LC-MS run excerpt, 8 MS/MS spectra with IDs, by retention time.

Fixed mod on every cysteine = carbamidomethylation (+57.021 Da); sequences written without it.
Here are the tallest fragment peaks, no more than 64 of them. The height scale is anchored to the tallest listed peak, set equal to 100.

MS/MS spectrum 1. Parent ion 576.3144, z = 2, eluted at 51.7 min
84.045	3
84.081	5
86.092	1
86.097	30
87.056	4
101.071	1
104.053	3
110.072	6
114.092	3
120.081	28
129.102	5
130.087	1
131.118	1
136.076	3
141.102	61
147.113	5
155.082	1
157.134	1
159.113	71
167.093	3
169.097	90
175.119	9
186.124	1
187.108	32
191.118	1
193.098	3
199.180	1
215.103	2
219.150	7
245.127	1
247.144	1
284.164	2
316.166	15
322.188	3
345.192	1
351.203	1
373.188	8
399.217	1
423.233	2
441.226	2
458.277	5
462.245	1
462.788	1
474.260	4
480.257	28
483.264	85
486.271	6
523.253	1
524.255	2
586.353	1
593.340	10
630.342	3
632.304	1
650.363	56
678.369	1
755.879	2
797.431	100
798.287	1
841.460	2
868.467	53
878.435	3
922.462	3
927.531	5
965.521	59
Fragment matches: 175.119 y1 +R, 322.188 y2 +F, 423.233 y3 +T, 480.257 y4 +G, 593.340 y5 +L, 650.363 y6 +G, 797.431 y7 +F, 399.217 y7++, 868.467 y8 +A, 965.521 y9 +P, 483.264 y9++, 187.108 b2 +SV, 284.164 b3 +P, 462.245 y4-H2O, 474.260 y9-H2O++, 169.097 b2-H2O, 159.113 a2, 316.166 int(PAF), 373.188 int(PAFG), 486.271 int(PAFGL), 86.097 imm. L/I, 120.081 imm. F
ID: SVPAFGLGTFR
Assignment confidence: 0.99
Chemical formula: C54H82N14O14
Matched intensity: 81%
From protein: 2,5-didehydrogluconate reductase DkgB (dkgB, A0A6L9JIJ5)

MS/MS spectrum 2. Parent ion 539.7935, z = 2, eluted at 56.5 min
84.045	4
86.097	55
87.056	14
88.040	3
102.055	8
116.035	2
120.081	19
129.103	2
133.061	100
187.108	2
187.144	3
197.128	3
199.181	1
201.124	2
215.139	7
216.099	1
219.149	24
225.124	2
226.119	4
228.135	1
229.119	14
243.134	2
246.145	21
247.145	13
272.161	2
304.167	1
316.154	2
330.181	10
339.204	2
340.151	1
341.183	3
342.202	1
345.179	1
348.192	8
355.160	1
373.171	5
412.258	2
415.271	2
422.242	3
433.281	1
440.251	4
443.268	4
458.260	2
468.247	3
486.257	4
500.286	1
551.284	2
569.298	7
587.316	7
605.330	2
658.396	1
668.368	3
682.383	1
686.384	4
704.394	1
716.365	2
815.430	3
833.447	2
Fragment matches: 133.061 y1 +N, 246.145 y2 +L, 247.145 b2 +FV, 348.192 b3 +T, 605.330 b6 +IGS, 704.394 b7 +V, 833.447 b8 +E, 116.035 y1-NH3, 228.135 y2-H2O, 229.119 y2-NH3, 330.181 b3-H2O, 443.268 b4-H2O, 500.286 b5-H2O, 587.316 b6-H2O, 686.384 b7-H2O, 815.430 b8-H2O, 219.149 a2, 187.108 int(SV), 187.144 int(TI-CO), 197.128 int(TI-H2O), 201.124 int(VT), 215.139 int(TI), 225.124 int(EL-H2O), 243.134 int(EL), 272.161 int(TIG), 316.154 int(SVE), 342.202 int(VEL), 373.171 int(GSVE), 84.045 imm. E-H2O, 86.097 imm. L/I, 87.056 imm. N, 102.055 imm. E, 120.081 imm. F
ID: FVTIGSVELN
Assignment confidence: 0.99
Chemical formula: C49H79N11O16
Matched intensity: 86%
From protein: PAS domain-containing protein (GPY51_04735, A0A6L9JJW5)

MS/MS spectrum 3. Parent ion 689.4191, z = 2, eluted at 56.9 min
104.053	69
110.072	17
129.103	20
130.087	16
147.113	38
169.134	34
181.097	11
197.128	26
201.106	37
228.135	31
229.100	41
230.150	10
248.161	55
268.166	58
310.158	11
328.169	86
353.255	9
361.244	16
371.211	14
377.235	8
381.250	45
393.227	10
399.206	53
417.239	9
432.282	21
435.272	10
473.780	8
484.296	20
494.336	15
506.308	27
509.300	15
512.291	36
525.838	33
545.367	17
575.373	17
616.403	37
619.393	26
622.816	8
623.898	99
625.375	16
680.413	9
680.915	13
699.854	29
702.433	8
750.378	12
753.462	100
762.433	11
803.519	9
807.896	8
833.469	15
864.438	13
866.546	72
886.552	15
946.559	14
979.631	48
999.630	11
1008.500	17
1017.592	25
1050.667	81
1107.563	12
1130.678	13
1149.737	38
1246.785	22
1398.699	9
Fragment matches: 147.113 y1 +K, 248.161 y2 +T, 361.244 y3 +L, 432.282 y4 +A, 545.367 y5 +L, 616.403 y6 +A, 753.462 y7 +H, 377.235 y7++, 866.546 y8 +I, 979.631 y9 +L, 1050.667 y10 +A, 525.838 y10++, 1149.737 y11 +V, 575.373 y11++, 1246.785 y12 +P, 623.898 y12++, 229.100 b2 +MP, 328.169 b3 +V, 399.206 b4 +A, 512.291 b5 +L, 625.375 b6 +I, 762.433 b7 +H, 833.469 b8 +A, 417.239 b8++, 946.559 b9 +L, 473.780 b9++, 1017.592 b10 +A, 509.300 b10++, 1130.678 b11 +L, 129.103 y1-H2O, 130.087 y1-NH3, 230.150 y2-H2O, 310.158 b3-H2O, 201.106 a2, 371.211 a4, 484.296 a5, 680.413 precursor-H2O++, 169.134 int(PV-CO), 197.128 int(PV), 268.166 int(PVA), 381.250 int(PVAL), 393.227 int(HALA), 435.272 int(ALIH), 494.336 int(PVALI), 104.053 imm. M, 110.072 imm. H, 680.915 precursor-H2O++ 13C
ID: MPVALIHALALTK
Assignment confidence: 0.99
Chemical formula: C64H112N16O15S
Matched intensity: 85%
From protein: Fumarate hydratase class II (fumC, Q7N4H8)

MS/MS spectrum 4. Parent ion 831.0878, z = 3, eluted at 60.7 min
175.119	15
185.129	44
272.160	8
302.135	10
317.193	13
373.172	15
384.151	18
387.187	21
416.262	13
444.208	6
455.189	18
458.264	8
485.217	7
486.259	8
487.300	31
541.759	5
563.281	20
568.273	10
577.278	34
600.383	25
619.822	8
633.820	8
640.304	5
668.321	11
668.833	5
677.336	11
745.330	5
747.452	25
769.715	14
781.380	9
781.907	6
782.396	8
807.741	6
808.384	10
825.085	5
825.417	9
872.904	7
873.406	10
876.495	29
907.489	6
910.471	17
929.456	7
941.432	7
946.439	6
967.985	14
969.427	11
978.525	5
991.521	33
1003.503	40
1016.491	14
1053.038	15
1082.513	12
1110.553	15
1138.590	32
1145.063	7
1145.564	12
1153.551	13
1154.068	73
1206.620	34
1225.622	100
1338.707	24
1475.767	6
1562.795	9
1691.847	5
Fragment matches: 175.119 y1 +R, 317.193 y3 +AA, 416.262 y4 +V, 487.300 y5 +A, 600.383 y6 +L, 747.452 y7 +F, 876.495 y8 +E, 991.521 y9 +D, 1138.590 y10 +F, 1225.622 y11 +S, 1338.707 y12 +I, 1475.767 y13 +H, 1562.795 y14 +S, 781.907 y14++, 1691.847 y15 +E, 910.471 y16++ +K, 967.985 y17++ +D, 1003.503 y18++ +A, 1053.038 y19++ +V, 1110.553 y20++ +D, 1154.068 y21++ +S, 769.715 y21+++, 185.129 b2 +AI, 272.160 b3 +S, 387.187 b4 +D, 486.259 b5 +V, 929.456 b9, 1016.491 b10 +S, 1153.551 b11 +H, 577.278 b11++, 633.820 b12++ +I, 677.336 b13++ +S, 808.384 b15++ +FD, 872.904 b16++ +E, 946.439 b17++ +F, 1145.063 y21-H2O++, 1145.564 y21-NH3++, 568.273 b11-H2O++, 458.264 a5, 825.085 precursor-H2O+++, 825.417 precursor-NH3+++, 302.135 int(SDV), 373.172 int(DKE), 444.208 int(ADKE), 782.396 y14++ 13C, 873.406 b16++ 13C
ID: AISDVADKESHISFDEFLAVAAR
Assignment confidence: 0.99
Chemical formula: C110H171N29O37
Matched intensity: 81%
From protein: 5'-methylthioadenosine/S-adenosylhomocysteine nucleosidase (mtnN, Q7N841)

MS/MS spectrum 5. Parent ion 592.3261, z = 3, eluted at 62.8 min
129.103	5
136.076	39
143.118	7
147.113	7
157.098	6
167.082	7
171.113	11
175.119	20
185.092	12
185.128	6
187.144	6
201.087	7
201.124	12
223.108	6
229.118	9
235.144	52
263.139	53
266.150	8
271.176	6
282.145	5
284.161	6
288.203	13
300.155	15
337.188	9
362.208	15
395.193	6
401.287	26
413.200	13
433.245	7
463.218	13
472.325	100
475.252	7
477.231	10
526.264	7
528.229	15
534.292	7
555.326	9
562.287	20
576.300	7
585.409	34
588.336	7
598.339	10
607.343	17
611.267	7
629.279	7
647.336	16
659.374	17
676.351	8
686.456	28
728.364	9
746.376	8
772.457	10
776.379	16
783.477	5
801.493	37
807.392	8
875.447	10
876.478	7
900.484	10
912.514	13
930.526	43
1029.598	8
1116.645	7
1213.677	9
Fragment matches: 175.119 y1 +R, 288.203 y2 +L, 401.287 y3 +I, 472.325 y4 +A, 585.409 y5 +I, 686.456 y6 +T, 930.526 y8 +ED, 1029.598 y9 +V, 1213.677 y11 +PS, 607.343 y11++, 263.139 b2 +VY, 362.208 b3 +V, 433.245 b4 +A, 562.287 b5 +E, 746.376 b7 +PS, 271.176 y2-NH3, 783.477 y7-H2O, 912.514 y8-H2O, 598.339 y11-H2O++, 728.364 b7-H2O, 235.144 a2, 534.292 a5, 143.118 int(VA-CO), 157.098 int(PS-CO), 167.082 int(PS-H2O), 171.113 int(VA), 185.092 int(PS), 185.128 int(IA), 201.087 int(AE), 201.124 int(VE-CO), 229.118 int(VE), 266.150 int(PSV-H2O), 282.145 int(VAE-H2O), 284.161 int(PSV), 300.155 int(VAE), 413.200 int(EPSV), 463.218 int(YVAE), 528.229 int(PSVED), 629.279 int(PSVEDT), 136.076 imm. Y
ID: VYVAEPSVEDTIAILR
Assignment confidence: 0.99
Chemical formula: C80H131N19O26
Matched intensity: 75%
From protein: Chaperone protein ClpB (clpB, Q7N788)

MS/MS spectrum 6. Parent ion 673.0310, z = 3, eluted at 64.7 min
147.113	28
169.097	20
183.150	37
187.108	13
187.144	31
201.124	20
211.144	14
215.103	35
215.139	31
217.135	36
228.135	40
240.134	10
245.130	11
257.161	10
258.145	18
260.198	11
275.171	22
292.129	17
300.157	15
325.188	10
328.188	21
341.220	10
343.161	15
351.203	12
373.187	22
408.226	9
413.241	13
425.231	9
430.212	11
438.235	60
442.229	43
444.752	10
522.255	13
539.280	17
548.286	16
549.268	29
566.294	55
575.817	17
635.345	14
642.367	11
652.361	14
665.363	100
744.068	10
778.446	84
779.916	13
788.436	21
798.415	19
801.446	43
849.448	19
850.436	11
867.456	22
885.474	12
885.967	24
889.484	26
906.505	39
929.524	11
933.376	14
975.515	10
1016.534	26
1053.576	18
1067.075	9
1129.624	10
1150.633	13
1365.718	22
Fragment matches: 147.113 y1 +K, 275.171 y2 +Q, 438.235 y3 +Y, 566.294 y4 +Q, 665.363 y5 +V, 778.446 y6 +L, 906.505 y7 +Q, 1053.576 y8 +F, 1150.633 y9 +P, 575.817 y9++, 1365.718 y12 +GTG, 788.436 y14++ +PI, 215.103 b2 +VD, 328.188 b3 +L, 442.229 b4 +N, 539.280 b5 +P, 652.361 b6 +I, 867.456 b9 +GTG, 257.161 y2-H2O, 258.145 y2-NH3, 548.286 y4-H2O, 549.268 y4-NH3, 889.484 y7-NH3, 779.916 y14-NH3++, 522.255 b5-NH3, 635.345 b6-NH3, 849.448 b9-H2O, 850.436 b9-NH3, 187.108 a2, 183.150 int(PI-CO), 211.144 int(PI), 217.135 int(PF-CO), 228.135 int(LN), 245.130 int(PF), 292.129 int(QY), 325.188 int(LNP), 341.220 int(QLV), 343.161 int(DLN), 373.187 int(PFQ), 430.212 int(GPFQ)
ID: VDLNPIGTGPFQLVQYQK
Assignment confidence: 0.99
Chemical formula: C93H145N23O27
Matched intensity: 73%
From protein: ABC transporter substrate-binding protein (GPY51_08030, A0A6L9JHH2)

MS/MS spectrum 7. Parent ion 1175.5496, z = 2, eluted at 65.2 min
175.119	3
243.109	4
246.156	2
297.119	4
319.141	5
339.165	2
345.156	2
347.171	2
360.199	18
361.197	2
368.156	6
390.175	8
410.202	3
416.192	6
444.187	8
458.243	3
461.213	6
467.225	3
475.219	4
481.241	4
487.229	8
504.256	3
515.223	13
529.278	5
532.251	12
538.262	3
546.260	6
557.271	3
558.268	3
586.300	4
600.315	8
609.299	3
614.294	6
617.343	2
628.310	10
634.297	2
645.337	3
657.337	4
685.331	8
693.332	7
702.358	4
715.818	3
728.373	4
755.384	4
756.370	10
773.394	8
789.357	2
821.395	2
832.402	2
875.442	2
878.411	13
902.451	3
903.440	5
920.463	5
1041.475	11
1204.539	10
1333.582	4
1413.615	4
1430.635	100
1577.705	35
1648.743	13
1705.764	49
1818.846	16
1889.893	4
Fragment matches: 175.119 y1 +R, 246.156 y2 +A, 360.199 y3 +N, 546.260 y5 +AD, 693.332 y6 +F, 821.395 y7 +Q, 878.411 y8 +G, 1041.475 y9 +Y, 1204.539 y10 +Y, 1333.582 y11 +E, 1430.635 y12 +P, 715.818 y12++, 1577.705 y13 +F, 789.357 y13++, 1648.743 y14 +A, 1705.764 y15 +G, 1818.846 y16 +L, 1889.893 y17 +A, 347.171 b4, 461.213 b5 +N, 532.251 b6 +A, 645.337 b7 +L, 702.358 b8 +G, 773.394 b9 +A, 920.463 b10 +F, 1413.615 y12-NH3, 444.187 b5-NH3, 515.223 b6-NH3, 628.310 b7-NH3, 685.331 b8-NH3, 755.384 b9-H2O, 756.370 b9-NH3, 902.451 b10-H2O, 903.440 b10-NH3, 504.256 a6, 617.343 a7, 243.109 int(GNA), 319.141 int(FGN), 390.175 int(AFGN), 361.197 y3 13C
ID: AAFGNALGAFPEYYGQFADNAR
Assignment confidence: 0.99
Chemical formula: C108H148N28O32
Matched intensity: 82%
From protein: 4-hydroxyphenylacetate 3-monooxygenase, oxygenase component (hpaB, A0A6L9JNE8)

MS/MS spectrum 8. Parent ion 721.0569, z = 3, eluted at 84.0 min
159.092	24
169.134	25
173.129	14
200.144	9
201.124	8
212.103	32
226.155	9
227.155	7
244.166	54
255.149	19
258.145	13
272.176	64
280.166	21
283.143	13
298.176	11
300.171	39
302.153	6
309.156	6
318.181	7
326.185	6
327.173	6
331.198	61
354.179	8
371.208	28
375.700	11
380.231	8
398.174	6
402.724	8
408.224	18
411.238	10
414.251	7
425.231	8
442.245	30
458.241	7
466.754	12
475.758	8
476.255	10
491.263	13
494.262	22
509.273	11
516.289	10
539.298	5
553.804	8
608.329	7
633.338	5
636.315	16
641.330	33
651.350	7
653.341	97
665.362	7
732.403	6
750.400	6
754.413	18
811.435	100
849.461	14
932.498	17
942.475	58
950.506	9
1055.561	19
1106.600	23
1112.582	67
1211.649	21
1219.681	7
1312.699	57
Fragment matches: 244.166 y2 +PK, 331.198 y3 +S, 494.262 y4 +Y, 641.330 y5 +F, 754.413 y6 +L, 811.435 y7 +G, 942.475 y8 +M, 1055.561 y9 +L, 1112.582 y10 +G, 1211.649 y11 +V, 1312.699 y12 +T, 300.171 b2 +WL, 371.208 b3 +A, 442.245 b4 +A, 539.298 b5 +P, 653.341 b6 +N, 750.400 b7 +P, 849.461 b8 +V, 950.506 b9 +T, 1106.600 b11 +VG, 1219.681 b12 +L, 226.155 y2-H2O, 476.255 y4-H2O, 636.315 b6-NH3, 932.498 b9-H2O, 272.176 a2, 414.251 a4, 173.129 int(VT-CO), 201.124 int(VT), 212.103 int(PN), 258.145 int(TVG), 280.166 int(PVT-H2O), 283.143 int(APN), 298.176 int(PVT), 302.153 int(GLM), 309.156 int(PNP), 318.181 int(GLF), 354.179 int(AAPN), 398.174 int(FYS), 408.224 int(PNPV), 509.273 int(PNPVT), 159.092 imm. W
ID: WLAAPNPVTVGLMGLFYSPK
Assignment confidence: 0.99
Chemical formula: C104H157N23O25S
Matched intensity: 84%
From protein: Killer protein of pyocin s3 (GPY51_16160, A0A6L9JUP4)

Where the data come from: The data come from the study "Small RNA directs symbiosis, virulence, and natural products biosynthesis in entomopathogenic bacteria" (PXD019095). Sampled organism(s): Photorhabdus laumondii. Proteins were cut into peptides with trypsin. Spectrometer: Q Exactive.